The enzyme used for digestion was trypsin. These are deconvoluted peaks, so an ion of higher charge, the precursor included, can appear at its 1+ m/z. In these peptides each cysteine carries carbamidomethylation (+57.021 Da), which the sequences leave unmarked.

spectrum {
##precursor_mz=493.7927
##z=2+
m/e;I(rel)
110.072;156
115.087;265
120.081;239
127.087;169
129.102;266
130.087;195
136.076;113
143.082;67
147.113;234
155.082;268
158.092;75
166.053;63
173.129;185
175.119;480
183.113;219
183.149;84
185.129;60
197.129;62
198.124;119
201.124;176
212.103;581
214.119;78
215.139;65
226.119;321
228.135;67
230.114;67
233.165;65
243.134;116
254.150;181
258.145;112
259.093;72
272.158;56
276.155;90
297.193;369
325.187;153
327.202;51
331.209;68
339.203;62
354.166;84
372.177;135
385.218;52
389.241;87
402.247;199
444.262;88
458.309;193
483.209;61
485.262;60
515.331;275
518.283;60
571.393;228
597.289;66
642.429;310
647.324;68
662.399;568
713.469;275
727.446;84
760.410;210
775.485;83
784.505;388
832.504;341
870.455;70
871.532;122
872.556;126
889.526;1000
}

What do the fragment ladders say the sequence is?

A precursor at m/z 493.7927 with charge 2+ means a neutral mass of 985.571 Da.

Series: y; read from: C-terminus; start: water plus a proton (19.018):
y1 175.119: +156.101 = R
y ion 331.209: +156.090 = a gap, perhaps R, or G + V
y ion 402.247: +71.038 = A
y ion 515.331: +113.084 = L/I
y ion 662.399: +147.068 = F
y ion 775.485: +113.086 = L/I
y ion 832.504: +57.019 = G
y ion 889.526: +57.022 = G
Last y ion to MH+: 97.05 = P

The b series is read from the N-terminus and starts from a proton (1.007):
b2 155.082: +154.075 = a gap, perhaps G + P
b3 212.103: +57.021 = G
b4 325.187: +113.084 = L/I

What the steps support is PGGLFLA[gap 156.090]R; they leave the rest open. Read L as L or I.

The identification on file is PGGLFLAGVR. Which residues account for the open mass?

GV accounts for the 156.090 gap (calc. 156.090).
The whole peptide comes to 985.571 Da, against 985.571 measured.

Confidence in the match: high, 99%
Peak identities:
  175.119 y1
  331.209 y3
  402.247 y4
  515.331 y5
  662.399 y6
  775.485 y7
  832.504 y8
  889.526 y9
  155.082 b2
  212.103 b3
  325.187 b4
  158.092 y1-NH3
  385.218 y4-NH3
  127.087 a2
  297.193 a4
  185.129 int LA
  228.135 int GGL
  120.081 imm. F